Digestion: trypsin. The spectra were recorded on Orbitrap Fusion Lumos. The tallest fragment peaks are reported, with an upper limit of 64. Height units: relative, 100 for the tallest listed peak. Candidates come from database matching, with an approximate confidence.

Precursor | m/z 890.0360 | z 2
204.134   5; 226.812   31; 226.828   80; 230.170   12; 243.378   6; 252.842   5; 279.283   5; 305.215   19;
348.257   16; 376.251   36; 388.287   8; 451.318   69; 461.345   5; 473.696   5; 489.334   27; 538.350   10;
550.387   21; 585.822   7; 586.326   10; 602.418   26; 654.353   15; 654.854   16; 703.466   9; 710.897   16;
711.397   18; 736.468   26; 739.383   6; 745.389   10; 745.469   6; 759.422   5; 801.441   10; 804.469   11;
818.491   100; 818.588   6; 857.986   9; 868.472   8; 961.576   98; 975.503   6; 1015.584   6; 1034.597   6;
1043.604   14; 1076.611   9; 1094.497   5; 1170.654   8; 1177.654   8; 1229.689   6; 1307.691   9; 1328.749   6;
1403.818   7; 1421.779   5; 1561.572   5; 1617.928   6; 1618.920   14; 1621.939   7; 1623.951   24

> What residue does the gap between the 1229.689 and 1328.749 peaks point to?
The separation is 99.060, consistent with valine (V) at residue mass 99.068.

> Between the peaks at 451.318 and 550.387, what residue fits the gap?
The gap amounts to 99.069; the matching residue is valine (V) at residue mass 99.068.

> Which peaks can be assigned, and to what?
cleaved tag = 305.215, a1 = 348.257, b1 = 376.251, y1 = 451.318, b2 = 489.334, y2 = 550.387, b3 = 602.418, b4 = 703.466, y3 = 736.468, b5 = 818.491, y5 = 961.576, b7 = 1043.604, y6 = 1076.611, y7 = 1177.654, b8 = 1229.689, b9 = 1328.749, y9 = 1403.818

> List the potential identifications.
* [+304.2071]-ALLTDPQWVK[+304.2071], probability 0.99